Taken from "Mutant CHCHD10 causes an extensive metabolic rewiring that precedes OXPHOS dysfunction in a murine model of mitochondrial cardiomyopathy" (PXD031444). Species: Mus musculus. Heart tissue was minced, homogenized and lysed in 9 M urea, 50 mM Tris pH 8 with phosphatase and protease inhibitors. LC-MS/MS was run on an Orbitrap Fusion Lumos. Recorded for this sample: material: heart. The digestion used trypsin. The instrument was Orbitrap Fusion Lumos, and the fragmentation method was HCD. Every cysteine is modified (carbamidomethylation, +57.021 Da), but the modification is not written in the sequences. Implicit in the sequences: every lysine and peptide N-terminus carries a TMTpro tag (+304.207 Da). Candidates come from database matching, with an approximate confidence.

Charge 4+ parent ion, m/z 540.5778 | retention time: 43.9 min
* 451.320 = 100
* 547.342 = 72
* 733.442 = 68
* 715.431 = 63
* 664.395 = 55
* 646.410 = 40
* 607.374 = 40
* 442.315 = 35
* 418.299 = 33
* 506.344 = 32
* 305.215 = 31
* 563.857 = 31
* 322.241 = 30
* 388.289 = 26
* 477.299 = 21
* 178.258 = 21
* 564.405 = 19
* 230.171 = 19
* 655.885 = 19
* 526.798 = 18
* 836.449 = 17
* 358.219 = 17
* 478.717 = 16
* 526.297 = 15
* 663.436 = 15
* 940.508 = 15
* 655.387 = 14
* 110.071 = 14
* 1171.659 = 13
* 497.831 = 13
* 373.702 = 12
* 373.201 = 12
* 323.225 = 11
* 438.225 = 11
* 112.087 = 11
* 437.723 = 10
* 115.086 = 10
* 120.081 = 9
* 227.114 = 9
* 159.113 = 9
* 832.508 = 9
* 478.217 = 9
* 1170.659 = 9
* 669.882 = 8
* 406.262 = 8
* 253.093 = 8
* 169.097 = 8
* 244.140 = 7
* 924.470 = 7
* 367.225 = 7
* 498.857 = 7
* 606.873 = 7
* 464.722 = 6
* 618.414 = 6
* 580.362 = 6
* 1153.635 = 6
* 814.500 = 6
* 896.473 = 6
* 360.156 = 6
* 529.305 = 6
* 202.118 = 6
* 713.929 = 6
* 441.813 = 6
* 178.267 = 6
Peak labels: 451.320 [y1]; 442.315 [y2++]; 506.344 [y3++]; 563.857 [y4++]; 607.374 [y5++]; 664.395 [y6++]; 713.929 [y7++]; 418.299 [b1]; 547.342 [b2]; 646.410 [b3]; 733.442 [b4]; 832.508 [b5]; 497.831 [y3-NH3++]; 655.387 [y6-H2O++]; 655.885 [y6-NH3++]; 715.431 [b4-H2O]; 814.500 [b5-H2O]; 618.414 [a3]; 305.215 [cleaved tag]
Ranking: {"LEVSVNSDQKK": "near certain"}
Modified residues: only the fixed ones; Chemical formula: C76[13C]21H166N18[15N]6O29; Monoisotopic mass: 2158.2779 Da; Mass error: +1.9 ppm; Cleavages seen: 10 of 10; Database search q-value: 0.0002; Organism: Mus musculus; Neutral mass: 2158.282 Da; Residues the ladder does not order: none